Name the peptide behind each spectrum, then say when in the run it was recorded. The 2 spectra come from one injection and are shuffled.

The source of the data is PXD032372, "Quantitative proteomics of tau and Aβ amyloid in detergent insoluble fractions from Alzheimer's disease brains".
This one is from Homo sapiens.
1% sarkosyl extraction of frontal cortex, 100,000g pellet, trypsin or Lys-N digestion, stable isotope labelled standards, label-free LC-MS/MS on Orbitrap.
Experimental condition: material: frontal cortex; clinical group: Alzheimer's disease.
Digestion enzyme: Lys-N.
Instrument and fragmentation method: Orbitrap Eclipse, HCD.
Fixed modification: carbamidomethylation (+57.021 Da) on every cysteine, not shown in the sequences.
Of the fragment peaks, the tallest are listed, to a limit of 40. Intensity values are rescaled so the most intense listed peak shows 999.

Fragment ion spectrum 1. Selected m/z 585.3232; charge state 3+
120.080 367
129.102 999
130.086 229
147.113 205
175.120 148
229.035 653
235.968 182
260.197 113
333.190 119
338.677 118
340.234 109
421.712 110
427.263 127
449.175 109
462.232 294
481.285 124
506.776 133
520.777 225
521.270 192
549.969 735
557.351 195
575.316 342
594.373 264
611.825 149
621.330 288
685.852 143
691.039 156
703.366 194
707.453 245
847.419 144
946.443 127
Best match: PRNILLTNEQLESAR
Confidence in the match: near certain
Ion assignments: y(1) at 175.120; y(3) at 333.190; y(4) at 462.232; b(4) at 481.285; y(5) at 575.316; b(5) at 594.373; y(6) at 703.366; b(6) at 707.453; y(8) at 946.443
RT: 54.0 min

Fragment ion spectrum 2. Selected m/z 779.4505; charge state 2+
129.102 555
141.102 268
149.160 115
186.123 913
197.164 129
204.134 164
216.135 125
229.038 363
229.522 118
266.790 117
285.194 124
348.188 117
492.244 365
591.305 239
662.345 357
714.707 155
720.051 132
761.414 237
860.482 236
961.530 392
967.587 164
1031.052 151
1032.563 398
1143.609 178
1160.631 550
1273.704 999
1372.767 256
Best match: GKVLQATVVAVGSGSKG
Confidence in the match: very likely
Ion assignments: b(2) at 186.123; y(2) at 204.134; int. SK at 216.135; b(3) at 285.194; y(4) at 348.188; y(6) at 492.244; y(7) at 591.305; y(8) at 662.345; y(9) at 761.414; y(10) at 860.482; y(11) at 961.530; b(10) at 967.587; y(12) at 1032.563; y(13)-NH3 at 1143.609; y(13) at 1160.631; y(14) at 1273.704; y(15) at 1372.767
RT: 43.3 min